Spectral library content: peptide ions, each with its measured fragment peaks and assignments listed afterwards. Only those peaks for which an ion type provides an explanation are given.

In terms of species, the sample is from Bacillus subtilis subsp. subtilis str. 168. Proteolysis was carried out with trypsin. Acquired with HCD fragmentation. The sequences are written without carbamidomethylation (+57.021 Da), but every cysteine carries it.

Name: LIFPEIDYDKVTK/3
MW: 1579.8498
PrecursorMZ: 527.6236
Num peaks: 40
102.055 5 imm(E)
120.080 67 imm(F)
129.102 55 y1-H2O
130.086 9 y1-NH3
136.075 11 imm(Y)
147.112 14 y1
183.112 4 internal VT-H2O
199.107 37 internal PE-CO
199.179 100 a2
201.123 5 internal VT
217.133 13 internal FP-CO
227.101 54 internal PE
227.174 30 b2
229.117 3 internal ID
230.149 7 y2-H2O
244.128 9 internal DK
245.127 12 internal FP
248.159 22 y2
251.102 5 internal DY-CO
279.096 4 internal DY
329.219 3 y3-H2O
340.185 8 internal PEI
347.227 8 y3
374.169 12 internal FPE
394.123 5 internal DYD
407.190 4 internal YDK
455.212 13 internal PEID
475.322 15 y4
506.259 6 internal YDKV
507.204 4 internal IDYD
590.354 7 y5
604.312 28 y10 2+
618.272 3 internal PEIDY
677.846 6 y11 2+
733.299 7 internal PEIDYD
753.411 14 y6
868.437 29 y7
981.521 31 y8
1110.565 21 y9
1207.622 6 y10
Match probability: 99%